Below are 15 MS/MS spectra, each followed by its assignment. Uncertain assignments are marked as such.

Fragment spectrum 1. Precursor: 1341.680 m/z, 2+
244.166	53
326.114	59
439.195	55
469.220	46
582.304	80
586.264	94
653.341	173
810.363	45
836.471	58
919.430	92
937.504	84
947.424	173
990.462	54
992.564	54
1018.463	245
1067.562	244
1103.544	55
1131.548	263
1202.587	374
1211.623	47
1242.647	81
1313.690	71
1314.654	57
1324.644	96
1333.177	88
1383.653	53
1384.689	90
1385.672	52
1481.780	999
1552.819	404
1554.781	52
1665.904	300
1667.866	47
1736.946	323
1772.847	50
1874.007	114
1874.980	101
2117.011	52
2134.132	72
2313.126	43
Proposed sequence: VALSPVTENSTSLSFLDSC[Propionamide]NSLTPK picked at isotope +1
Probability correct: 0.35
Lower-ranked matches: EPPEIHRAGMVPSRSC[Propionamide]PSITHGPR 0.10; VALSPVTENSTSLSFLDSC[Propionamide]N[Deamidated]SLTPK 0.10
Explained peaks for the leading candidate: y2 +PK at 244.17, y9-NH3 at 1018.46, y10-NH3 at 1131.55

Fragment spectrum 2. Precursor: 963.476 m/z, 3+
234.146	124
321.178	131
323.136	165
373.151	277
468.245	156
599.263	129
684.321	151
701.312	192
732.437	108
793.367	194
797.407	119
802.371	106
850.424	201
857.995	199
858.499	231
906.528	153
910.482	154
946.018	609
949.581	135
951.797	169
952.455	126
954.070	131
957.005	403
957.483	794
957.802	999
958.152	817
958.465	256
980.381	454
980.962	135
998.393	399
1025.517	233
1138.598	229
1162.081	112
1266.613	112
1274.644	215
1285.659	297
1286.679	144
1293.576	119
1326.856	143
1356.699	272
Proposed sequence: EPNPQGESHPPLNLAFLDILSEFSSK with a sodium ion in place of a proton (+21.982 Da) (unlocalised)
Probability correct: 0.90
Explained peaks: y2 +SK at 234.15, y3 +S at 321.18, y4 +F at 468.25, y6 +SE at 684.32, y7 +L at 797.41, y8 +I at 910.48, y9 +D at 1025.52, y10 +L at 1138.60, y11 +F at 1285.66, y12 +A at 1356.70, y17++ at 946.02, y21++ at 1162.08, y23++ +PQ at 1274.64, b9 at 998.39, b15++ at 802.37, b3-H2O at 323.14, b9-H2O at 980.38, b13-H2O++ at 701.31, b15-H2O++ at 793.37, b18-H2O++ at 980.96, precursor-H2O+++ at 957.48, precursor-NH3+++ at 957.80

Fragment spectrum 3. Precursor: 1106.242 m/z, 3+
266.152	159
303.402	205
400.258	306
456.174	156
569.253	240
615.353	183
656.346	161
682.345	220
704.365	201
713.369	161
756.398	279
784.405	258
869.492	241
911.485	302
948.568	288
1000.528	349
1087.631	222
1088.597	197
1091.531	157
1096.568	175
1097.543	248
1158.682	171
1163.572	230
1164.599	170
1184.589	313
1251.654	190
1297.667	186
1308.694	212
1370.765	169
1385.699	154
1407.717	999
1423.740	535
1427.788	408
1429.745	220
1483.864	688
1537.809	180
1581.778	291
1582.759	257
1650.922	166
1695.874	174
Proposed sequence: TLPPAPVLM[Oxidation]LLSTDGVLC[Propionamide]PFYMINQNPGVK picked at isotope +1
Probability correct: 0.55
Explained peaks: y4 at 400.26, y7 +NQN at 756.40, y8 +I at 869.49, y9 +M at 1000.53, y10 +Y at 1163.57, y12 +PF at 1407.72, y12++ at 704.37, y13 +C[Propionamide] at 1581.78, int(PPA) at 266.15

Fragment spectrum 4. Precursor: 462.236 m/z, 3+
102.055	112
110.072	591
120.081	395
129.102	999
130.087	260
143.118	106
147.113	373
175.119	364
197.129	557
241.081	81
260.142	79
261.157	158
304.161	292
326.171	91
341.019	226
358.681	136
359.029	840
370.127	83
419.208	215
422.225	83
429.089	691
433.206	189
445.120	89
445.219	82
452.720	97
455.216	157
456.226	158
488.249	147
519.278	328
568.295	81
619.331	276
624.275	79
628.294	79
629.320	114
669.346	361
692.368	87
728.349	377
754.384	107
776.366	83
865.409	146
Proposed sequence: ARHFSEHPSTSK picked at isotope +1
Probability correct: 0.65
Explained peaks: y1 +K at 147.11, y4 +STS at 422.23, y5 +P at 519.28, y5++ at 260.14, b6 at 728.35, b7 +H at 865.41, b7++ at 433.21, y1-H2O at 129.10, y1-NH3 at 130.09, precursor-NH3+++ at 456.23, imm(E) at 102.06, imm(H) at 110.07, imm(F) at 120.08

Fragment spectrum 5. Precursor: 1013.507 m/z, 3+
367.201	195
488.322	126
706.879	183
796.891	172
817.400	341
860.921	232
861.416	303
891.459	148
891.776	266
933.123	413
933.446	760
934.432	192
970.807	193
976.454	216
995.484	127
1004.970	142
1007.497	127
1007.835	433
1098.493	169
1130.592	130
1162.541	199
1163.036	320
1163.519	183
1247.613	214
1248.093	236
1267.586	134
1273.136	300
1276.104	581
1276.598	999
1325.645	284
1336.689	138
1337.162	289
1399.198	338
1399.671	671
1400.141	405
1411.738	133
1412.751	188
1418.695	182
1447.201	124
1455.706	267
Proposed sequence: IQEFHRTMLN[Deamidated]FSSATDLLC[Propionamide]QHSLFK
Probability correct: 0.30
Lower-ranked matches: QLFLDAIHPTEAIFSEDRNTMEPVHK 0.15; IQEFHRTMLNFSSATDLLC[Propionamide]QHSLFK picked at isotope +1 0.10; IQ[Deamidated]EFHRTMLNFSSATDLLC[Propionamide]QHSLFK 0.10
Explained peaks for the leading candidate: y7 at 933.45, y23++ at 1399.20, y23+++ at 933.12, b11 at 1418.70, b13++ +SS at 796.89, y22-H2O++ at 1325.65, precursor-H2O+++ at 1007.50, precursor-NH3+++ at 1007.84

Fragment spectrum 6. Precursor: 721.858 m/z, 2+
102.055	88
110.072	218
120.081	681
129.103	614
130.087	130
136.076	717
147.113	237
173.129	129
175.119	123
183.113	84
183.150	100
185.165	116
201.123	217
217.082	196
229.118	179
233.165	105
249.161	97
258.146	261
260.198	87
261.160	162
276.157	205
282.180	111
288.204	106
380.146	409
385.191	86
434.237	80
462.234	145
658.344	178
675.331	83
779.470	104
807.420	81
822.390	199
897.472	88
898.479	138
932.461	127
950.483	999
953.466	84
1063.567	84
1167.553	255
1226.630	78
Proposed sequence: TDYIPLLDVDEK with a sodium ion in place of a proton (+21.982 Da); the site is not settled
Probability correct: 0.90
Explained peaks: y1 +K at 147.11, y2 +E at 276.16, y8 at 950.48, y9 +I at 1063.57, y10 +Y at 1226.63, b2 +TD at 217.08, b3 +Y at 380.15, b8 at 953.47, b10 +VD at 1167.55, y1-H2O at 129.10, y1-NH3 at 130.09, y2-H2O at 258.15, int(PLLD[Cation:Na]VD) at 675.33, imm(E) at 102.06, imm(Y) at 136.08

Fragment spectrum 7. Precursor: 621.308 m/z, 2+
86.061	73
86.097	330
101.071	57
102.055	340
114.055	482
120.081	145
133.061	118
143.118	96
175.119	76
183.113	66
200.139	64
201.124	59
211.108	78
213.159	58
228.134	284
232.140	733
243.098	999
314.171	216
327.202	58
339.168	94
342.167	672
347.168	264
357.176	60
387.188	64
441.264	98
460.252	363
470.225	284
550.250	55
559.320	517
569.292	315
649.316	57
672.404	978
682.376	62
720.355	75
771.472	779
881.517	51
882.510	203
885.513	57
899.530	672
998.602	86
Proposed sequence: [Carbamidomethyl]-LTDYVAFLEN
Probability correct: 0.35
Explained peaks: y1 +N at 133.06, b3 +[Carbamidomethyl]-LTD at 387.19, b4 +Y at 550.25, b5 +V at 649.32, b6 +A at 720.36, y3-H2O at 357.18, a1 at 143.12, imm(L/I) at 86.10, imm(E) at 102.06, imm(F) at 120.08

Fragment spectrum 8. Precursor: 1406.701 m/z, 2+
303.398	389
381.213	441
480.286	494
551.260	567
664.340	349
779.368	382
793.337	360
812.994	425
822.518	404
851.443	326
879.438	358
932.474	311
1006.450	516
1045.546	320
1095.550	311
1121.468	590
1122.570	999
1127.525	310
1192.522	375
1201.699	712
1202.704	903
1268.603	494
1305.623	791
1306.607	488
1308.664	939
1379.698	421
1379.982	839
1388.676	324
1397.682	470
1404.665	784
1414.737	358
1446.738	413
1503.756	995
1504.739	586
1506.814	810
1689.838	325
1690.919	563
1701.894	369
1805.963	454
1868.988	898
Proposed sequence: KGEDEYANVDAIVVSVGVDEEIVYAK picked at isotope +1
Probability correct: 0.90
Modified residues: none
Bond coverage: 12 of 25
Explained peaks: y3 +YAK at 381.21, y4 +V at 480.29, y7 +EEI at 851.44, y10 +GVD at 1122.57, y12 +SV at 1308.66, y14 +VV at 1506.81, y16 +AI at 1690.92, y17 +D at 1805.96, y20++ +ANV at 1045.55, b7 at 793.34, b9 +NV at 1006.45, b10 +D at 1121.47, b11 +A at 1192.52, b13 +IV at 1404.67, b14 +V at 1503.76, b16 +SV at 1689.84, precursor-NH3++ at 1397.68

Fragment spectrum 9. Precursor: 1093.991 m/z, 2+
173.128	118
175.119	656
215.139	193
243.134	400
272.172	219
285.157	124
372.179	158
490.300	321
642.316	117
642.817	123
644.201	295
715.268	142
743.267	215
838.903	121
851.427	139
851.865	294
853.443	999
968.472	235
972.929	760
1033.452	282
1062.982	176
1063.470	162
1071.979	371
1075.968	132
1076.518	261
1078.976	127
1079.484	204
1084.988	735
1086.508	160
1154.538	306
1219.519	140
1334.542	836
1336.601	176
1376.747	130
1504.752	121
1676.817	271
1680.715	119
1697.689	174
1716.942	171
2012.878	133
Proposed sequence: IEIESFYEGEDFSETLTR with a sodium ion in place of a proton (+21.982 Da); the site is not settled
Probability correct: 0.40
Explained peaks: y1 +R at 175.12, y4 +TLT at 490.30, y7 +FSE at 853.44, y8 +D at 968.47, y10 +GE at 1154.54, y16++ at 972.93, b2 +IE at 243.13, b8 at 1033.45, b10 +GE at 1219.52, b11 +D at 1334.54, b14 +FSE at 1697.69, b17 +TLT at 2012.88, a2 at 215.14, precursor-H2O++ at 1084.99

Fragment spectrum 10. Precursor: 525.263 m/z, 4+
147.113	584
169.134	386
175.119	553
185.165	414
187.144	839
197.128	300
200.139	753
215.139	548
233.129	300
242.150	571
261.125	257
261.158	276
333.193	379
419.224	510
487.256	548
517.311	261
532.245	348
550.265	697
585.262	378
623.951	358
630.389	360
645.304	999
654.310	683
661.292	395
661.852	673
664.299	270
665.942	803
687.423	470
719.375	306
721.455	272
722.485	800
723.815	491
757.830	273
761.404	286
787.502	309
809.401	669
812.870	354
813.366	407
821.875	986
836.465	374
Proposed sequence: LTLQPVDNSTISLQMGTNK, carrying a potassium ion in place of a proton (+37.956 Da) at an undetermined site
Probability correct: 0.40
Explained peaks: y1 +K at 147.11, y2 +N at 261.16, y4 +GT at 419.22, y5 +M at 550.27, y13++ at 723.82, y15++ +PV at 821.88, b2 +LT at 215.14, y5-H2O at 532.25, y6-NH3 at 661.29, y9-H2O++ at 487.26, y15-H2O++ at 812.87, y15-NH3++ at 813.37, b2-H2O at 197.13, a2 at 187.14

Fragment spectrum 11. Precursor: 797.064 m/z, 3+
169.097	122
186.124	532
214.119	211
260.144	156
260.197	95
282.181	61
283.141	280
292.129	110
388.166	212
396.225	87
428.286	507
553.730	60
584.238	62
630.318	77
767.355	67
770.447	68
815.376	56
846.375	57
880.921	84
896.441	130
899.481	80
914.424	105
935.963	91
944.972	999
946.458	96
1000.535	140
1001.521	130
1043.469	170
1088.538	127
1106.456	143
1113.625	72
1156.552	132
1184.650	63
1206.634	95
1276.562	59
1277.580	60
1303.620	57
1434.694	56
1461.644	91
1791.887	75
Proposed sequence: NVC[Propionamide]LPPEMEVALTEDQVPALK with a sodium ion in place of a proton (+21.982 Da); the site is not settled
Probability correct: 0.90
Explained peaks: y2 +LK at 260.20, y4 +PA at 428.29, y7 +DQV at 770.45, y8 +E at 899.48, y9 +T at 1000.54, y10 +L at 1113.63, y11 +A at 1184.65, y16 at 1791.89, y16++ at 896.44, y17++ +P at 944.97, y18++ +L at 1001.52, y19++ +C[Propionamide] at 1088.54, b2 +NV at 214.12, b3 +C[Propionamide] at 388.17, b7 at 846.38, b9 +ME at 1106.46, b11 +VA at 1276.56, y17-H2O++ at 935.96, a2 at 186.12, int(PA) at 169.10, int(PAL) at 282.18, int(QVPA) at 396.23

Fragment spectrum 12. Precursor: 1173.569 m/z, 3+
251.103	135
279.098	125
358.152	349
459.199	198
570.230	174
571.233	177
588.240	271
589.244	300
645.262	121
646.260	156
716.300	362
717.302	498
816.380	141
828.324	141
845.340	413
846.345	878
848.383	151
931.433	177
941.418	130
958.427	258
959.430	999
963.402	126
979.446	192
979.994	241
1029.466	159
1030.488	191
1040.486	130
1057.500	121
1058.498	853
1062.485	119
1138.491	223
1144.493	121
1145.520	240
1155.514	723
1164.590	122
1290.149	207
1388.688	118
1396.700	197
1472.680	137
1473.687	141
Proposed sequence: LITETNC[Propionamide]QLWVVEEQSVSQIDGDFEDYKR picked at isotope +3
Probability correct: 0.55
Explained peaks: y8 at 1029.47, y9 +D at 1144.49, y12 +SQI at 1472.68, y16++ at 958.43, y12 M+1 at 1473.69

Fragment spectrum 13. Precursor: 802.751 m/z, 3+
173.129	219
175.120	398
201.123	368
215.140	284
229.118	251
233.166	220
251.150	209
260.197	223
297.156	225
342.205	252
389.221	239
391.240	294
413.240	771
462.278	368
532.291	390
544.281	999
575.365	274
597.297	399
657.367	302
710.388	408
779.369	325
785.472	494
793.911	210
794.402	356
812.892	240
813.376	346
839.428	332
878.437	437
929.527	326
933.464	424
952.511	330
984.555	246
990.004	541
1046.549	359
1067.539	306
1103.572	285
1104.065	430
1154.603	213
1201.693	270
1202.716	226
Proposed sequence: VTNLLQLPQYFDLEIYTTGR and a sodium ion in place of a proton (+21.982 Da), position not fixed by the fragments
Probability correct: 0.90
Explained peaks: y1 +R at 175.12, y5 at 597.30, y6 +I at 710.39, y7 +E at 839.43, y8 +L at 952.51, y13++ at 812.89, y15++ +QL at 933.46, y16++ +L at 990.00, y17++ +L at 1046.55, y18++ +N at 1103.57, b2 +VT at 201.12, b3-H2O at 297.16, a2 at 173.13, y18++ M+1 at 1104.07

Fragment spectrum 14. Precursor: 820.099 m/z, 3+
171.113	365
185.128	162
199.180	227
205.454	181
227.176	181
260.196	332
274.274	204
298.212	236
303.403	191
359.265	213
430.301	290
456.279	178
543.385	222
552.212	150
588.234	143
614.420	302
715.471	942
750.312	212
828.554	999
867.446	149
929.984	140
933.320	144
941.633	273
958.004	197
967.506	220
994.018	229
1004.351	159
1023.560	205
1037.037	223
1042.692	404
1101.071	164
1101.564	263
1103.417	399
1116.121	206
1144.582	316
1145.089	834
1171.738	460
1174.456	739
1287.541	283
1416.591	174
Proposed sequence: AVSGASAGDYSDAIETLLTAIAVIK + a sodium ion in place of a proton (+21.982 Da) (site open)
Probability correct: 0.90
Explained peaks: y2 +IK at 260.20, y3 +V at 359.27, y4 +A at 430.30, y5 +I at 543.39, y6 +A at 614.42, y7 +T at 715.47, y8 +L at 828.55, y9 +L at 941.63, y10 +T at 1042.69, y11 +E at 1171.74, y18++ at 958.00, y20++ +SA at 1037.04, y22++ +GA at 1101.07, y23++ +S at 1144.58, b2 +AV at 171.11, b12 at 1103.42, b13 +A at 1174.46, b14 +I at 1287.54, b15 +E at 1416.59, int(AI) at 185.13, int(LL-CO) at 199.18, int(LL) at 227.18, y22++ M+1 at 1101.56, y23++ M+1 at 1145.09

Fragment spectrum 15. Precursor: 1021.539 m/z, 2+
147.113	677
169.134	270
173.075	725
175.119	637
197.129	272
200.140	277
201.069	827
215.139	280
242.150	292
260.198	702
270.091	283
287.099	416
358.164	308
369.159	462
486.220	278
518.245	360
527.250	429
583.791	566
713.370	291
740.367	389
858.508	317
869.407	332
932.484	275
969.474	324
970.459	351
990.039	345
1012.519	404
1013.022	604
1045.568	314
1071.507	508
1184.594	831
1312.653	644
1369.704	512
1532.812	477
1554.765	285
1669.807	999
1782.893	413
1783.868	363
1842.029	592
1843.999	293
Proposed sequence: not identified

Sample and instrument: Derived from Homo sapiens. Recorded for this sample: material: anti-Flag immunoprecipitate from whole-cell lysate; extract: Flag affinity pull-down, SDS-PAGE gel bands. Digestion of the proteins employed trypsin. Note that the data were acquired on Q Exactive HF with HCD fragmentation.